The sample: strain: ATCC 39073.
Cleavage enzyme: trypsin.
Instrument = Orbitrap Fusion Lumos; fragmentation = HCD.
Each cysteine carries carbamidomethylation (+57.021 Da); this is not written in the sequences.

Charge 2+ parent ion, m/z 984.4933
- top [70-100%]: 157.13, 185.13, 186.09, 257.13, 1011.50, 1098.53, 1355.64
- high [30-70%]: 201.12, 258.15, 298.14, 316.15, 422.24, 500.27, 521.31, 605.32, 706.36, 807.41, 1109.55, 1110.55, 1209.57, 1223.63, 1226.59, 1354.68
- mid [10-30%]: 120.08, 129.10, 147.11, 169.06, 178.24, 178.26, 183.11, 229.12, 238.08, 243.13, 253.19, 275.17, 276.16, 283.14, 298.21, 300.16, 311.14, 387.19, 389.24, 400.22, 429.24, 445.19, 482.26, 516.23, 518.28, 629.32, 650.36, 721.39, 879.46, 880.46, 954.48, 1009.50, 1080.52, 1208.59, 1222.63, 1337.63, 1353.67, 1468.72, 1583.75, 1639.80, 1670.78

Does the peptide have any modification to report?
None.

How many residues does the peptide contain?
The peptide has 18 residues.

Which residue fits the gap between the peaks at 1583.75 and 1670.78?
The match is serine (S): gap 87.03, residue mass 87.03.

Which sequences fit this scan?
AILSDLEQSGFTTSELEK (prob. 0.99)

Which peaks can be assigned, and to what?
* 157.13 = a2
* 1098.53 = y10
* 185.13 = b2
* 1011.50 = y9
* 1355.64 = y12
* 316.15 = internal LSD
* 807.41 = y7
* 1209.57 = y11-NH3
* 605.32 = y5
* 1226.59 = y11
* 706.36 = y6
* 500.27 = b5
* 201.12 = internal LS
* 258.15 = y2-H2O
* 298.14 = internal LSD-H2O
* 298.21 = b3
* 389.24 = y3
* 1670.78 = y15
* 1468.72 = y13
* 954.48 = y8
* 518.28 = y4
* 1337.63 = y12-H2O
* 1583.75 = y14
* 243.13 = internal LE
* 482.26 = b5-H2O
* 229.12 = internal DL
* 147.11 = y1
* 129.10 = y1-H2O
* 445.19 = internal SDLE
* 1080.52 = y10-H2O
* 1208.59 = y11-H2O
* 183.11 = internal LS-H2O
* 429.24 = internal ILSD
* 120.08 = imm(F)
Another precursor seems to contribute: GQAAGDLMITESAAEVFQK/2 at m/z 983.48, with b2 186.09, b3 257.13, y2 275.17, y3 422.24, y4 521.31, y5 650.36, y6 721.39, y8 879.46, y10 1109.55, y11 1222.63, y12 1353.67